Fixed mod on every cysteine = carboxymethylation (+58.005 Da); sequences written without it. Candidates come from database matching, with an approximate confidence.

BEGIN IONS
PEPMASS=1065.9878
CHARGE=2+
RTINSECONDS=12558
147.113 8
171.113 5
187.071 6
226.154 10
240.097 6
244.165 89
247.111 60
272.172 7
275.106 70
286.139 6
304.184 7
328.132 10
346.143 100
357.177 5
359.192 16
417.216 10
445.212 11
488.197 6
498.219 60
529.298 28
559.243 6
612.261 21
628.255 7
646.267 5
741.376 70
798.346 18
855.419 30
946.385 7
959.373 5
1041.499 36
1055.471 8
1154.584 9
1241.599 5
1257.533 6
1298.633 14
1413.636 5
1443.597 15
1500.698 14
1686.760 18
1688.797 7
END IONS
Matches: {"CIAVGESDGSIWNPDGIDPK": "99%"}
Mods: only the fixed ones; Error: +1.6 ppm; Protein match: Glutamate dehydrogenase 1, mitochondrial (GLUD1, U3C0I9); Protein's organism: Callithrix jacchus; Neutral mass: 2129.961 Da
Peaks accounted for: {"147.11": "y1 +K", "244.17": "y2 +P", "359.19": "y3 +D", "529.30": "y5 +GI", "741.38": "y7 +PD", "855.42": "y8 +N", "1041.50": "y9 +W", "1154.58": "y10 +I", "1298.63": "y12 +GS", "1500.70": "y14 +SD", "1686.76": "y16 +GE", "275.11": "b2 +CI", "346.14": "b3 +A", "445.21": "b4 +V", "226.15": "y2-H2O", "328.13": "b3-H2O", "959.37": "b10-H2O", "247.11": "a2", "417.22": "a4", "171.11": "int. AV", "187.07": "int. GE", "286.14": "int. VGE", "357.18": "int. AVGE", "498.22": "int. PDGID"}

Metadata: The study's record names Callithrix jacchus and Mus musculus. Postsynaptic density purified by differential and sucrose gradient centrifugation; reduction, carboxymethylation, desalting, trypsin digestion; nano-LC C18 250 min gradient on Q Exactive HF-X, positive mode, top-10 data-dependent acquisition, label-free quantification. Proteolysis was carried out with trypsin. Instrument = Q Exactive HF-X; fragmentation = HCD.